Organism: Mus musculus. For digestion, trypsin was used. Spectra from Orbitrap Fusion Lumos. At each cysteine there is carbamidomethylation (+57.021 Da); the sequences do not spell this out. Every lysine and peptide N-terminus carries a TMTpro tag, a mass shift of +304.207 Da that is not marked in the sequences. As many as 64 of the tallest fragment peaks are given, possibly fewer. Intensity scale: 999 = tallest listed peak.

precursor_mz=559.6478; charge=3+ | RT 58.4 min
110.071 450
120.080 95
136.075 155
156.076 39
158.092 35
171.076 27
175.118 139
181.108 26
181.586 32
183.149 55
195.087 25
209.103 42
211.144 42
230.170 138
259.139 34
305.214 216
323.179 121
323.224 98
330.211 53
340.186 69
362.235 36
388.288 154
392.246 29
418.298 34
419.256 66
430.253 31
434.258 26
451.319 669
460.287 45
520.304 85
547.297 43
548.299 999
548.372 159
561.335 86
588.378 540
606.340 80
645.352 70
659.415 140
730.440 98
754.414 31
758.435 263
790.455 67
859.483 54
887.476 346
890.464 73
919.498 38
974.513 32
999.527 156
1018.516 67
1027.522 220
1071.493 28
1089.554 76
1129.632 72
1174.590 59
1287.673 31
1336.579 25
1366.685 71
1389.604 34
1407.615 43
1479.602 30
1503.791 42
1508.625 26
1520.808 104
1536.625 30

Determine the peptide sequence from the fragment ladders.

The uncharged mass of the precursor at m/z 559.6478 (3+) is 1675.922 Da.

In the y series, reading runs from the C-terminus and begins at water plus a proton (19.018):
y1 451.319: +432.301 = K(+304.21)
y2 588.378: +137.059 = H
y3 659.415: +71.037 = A
y4 790.455: +131.040 = M
y5 919.498: +129.043 = E
y7 1129.632: +210.134 = a gap (could be L/I + P, in either order)
MH+ minus the last y ion: 547.30 = a gap (could be D + Q, or E + N, or G + W, after taking off the terminal +304.21, in either order)

b series, reading in from the N-terminus, initial value a proton (1.007):
b1 362.235: +361.228 = G with the terminal +304.21
b2 419.256: +57.021 = G
b3 548.299: +129.043 = E
b4 645.352: +97.053 = P
b5 758.435: +113.083 = L/I
b6 887.476: +129.041 = E
b7 1018.516: +131.040 = M
b8 1089.554: +71.038 = A
End of the b ladder to MH+ - H2O: 569.36 = a gap (could be H + K(+304.21), in either order)

Answer: the peptide is GGEPLEMAHK, with calculated mass 1675.921 Da. Note that the steps do not separate L from I.

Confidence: confident
Explained peaks: [(110.071, "Imm-H"), (181.108, "internal AH-CO"), (183.149, "internal PL-CO"), (209.103, "internal AH"), (211.144, "internal PL"), (305.214, "cleaved tag"), (330.211, "y_3^2"), (340.186, "internal EPL"), (362.235, "b_1"), (419.256, "b_2"), (451.319, "y_1"), (520.304, "a_3"), (548.299, "b_3"), (588.378, "y_2"), (645.352, "b_4"), (659.415, "y_3"), (730.440, "a_5"), (758.435, "b_5"), (790.455, "y_4"), (859.483, "a_6"), (887.476, "b_6"), (919.498, "y_5"), (1018.516, "b_7"), (1089.554, "b_8"), (1129.632, "y_7")]